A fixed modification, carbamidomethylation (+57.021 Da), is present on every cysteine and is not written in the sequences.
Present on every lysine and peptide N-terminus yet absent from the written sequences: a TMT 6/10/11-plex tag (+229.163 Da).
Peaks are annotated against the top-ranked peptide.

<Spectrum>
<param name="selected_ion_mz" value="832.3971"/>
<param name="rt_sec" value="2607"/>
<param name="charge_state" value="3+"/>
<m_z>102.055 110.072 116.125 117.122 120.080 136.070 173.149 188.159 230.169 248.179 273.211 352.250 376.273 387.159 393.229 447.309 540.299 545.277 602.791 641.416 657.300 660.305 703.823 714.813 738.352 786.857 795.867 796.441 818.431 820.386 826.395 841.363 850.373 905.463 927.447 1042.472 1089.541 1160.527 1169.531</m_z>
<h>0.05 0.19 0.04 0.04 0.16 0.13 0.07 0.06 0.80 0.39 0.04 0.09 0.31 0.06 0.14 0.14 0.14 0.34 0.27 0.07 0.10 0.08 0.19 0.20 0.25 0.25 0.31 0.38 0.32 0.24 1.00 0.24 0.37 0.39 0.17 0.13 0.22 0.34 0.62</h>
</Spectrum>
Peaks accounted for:
  376.27 y_1 +K
  447.31 y_2 +A
  796.44 y_4 +YW
  1089.54 y_7 +GVD[+21.9819]
  545.28 y_7^2
  602.79 y_8^2 +D
  660.31 y_9^2 +D
  738.35 y_10^2 +R
  795.87 y_11^2 +D
  393.23 b_1 +Y
  540.30 b_2 +F
  905.46 b_5 +LHD
  703.82 b_9^2
  850.37 b_12^2 +GVD[+21.9819]
  786.86 y_11-H2O^2
  841.36 b_12-H2O^2
  826.40 parent-H2O^3
  387.16 int. DDR
  110.07 immonium H
  120.08 immonium F
  230.17 intact tag
Possible peptides:
1) YFLHDDRDDGVDYWAK and a sodium ion in place of a proton (+21.982 Da), position not fixed by the fragments: 90%
Source protein: Bcl-2-associated transcription factor 1 (BCLAF1, Q9NYF8)
Position in protein: 846-861
Species: Homo sapiens
Precursor neutral mass: 2494.169 Da

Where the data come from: The sample derives from Homo sapiens. Experimental condition: strain: NCI-H1155; material: cells; health: lung cancer cell line; dose: 1 µM; time: 3 h; extract: IMAC phosphopeptide enrichment; tmt channels: DMSO vehicle, foretinib, cabozantinib (duplicates each). Digested with trypsin. The instrument in this experiment was Q Exactive.